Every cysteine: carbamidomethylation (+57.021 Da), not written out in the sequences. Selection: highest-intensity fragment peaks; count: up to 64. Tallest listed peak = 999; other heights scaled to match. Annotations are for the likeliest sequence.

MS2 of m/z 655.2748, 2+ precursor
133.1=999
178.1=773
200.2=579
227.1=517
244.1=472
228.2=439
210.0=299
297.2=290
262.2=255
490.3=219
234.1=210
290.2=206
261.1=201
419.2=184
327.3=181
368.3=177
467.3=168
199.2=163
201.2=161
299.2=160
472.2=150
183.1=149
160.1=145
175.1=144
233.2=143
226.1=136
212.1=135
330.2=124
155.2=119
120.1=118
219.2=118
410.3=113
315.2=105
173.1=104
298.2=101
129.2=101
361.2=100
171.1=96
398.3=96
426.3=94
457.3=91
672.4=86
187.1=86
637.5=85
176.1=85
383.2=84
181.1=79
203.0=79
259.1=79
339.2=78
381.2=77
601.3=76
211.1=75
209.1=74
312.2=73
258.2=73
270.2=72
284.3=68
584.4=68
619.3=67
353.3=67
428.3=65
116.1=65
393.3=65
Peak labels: 116.1 -> y1-NH3; 133.1 -> y1; 200.2 -> a2; 210.0 -> b2-H2O; 244.1 -> y2-H2O; 262.2 -> y2; 297.2 -> b3-H2O; 315.2 -> b3; 393.3 -> y3; 410.3 -> b4-H2O; 428.3 -> b4
What it could be: {"NISLCEEAMEN": 0.99}
Molecular formula: C51H84N14O22S2 | Calculated monoisotopic mass: 1308.5326 Da | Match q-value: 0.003 | Measured neutral mass: 1308.535 Da | Peptide ends: one end was not made by the enzyme

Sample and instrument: The peptides come from proteins digested with trypsin. The experiment used HCD for fragmentation. Fragment masses are of low resolution, good to about 0.5 m/z.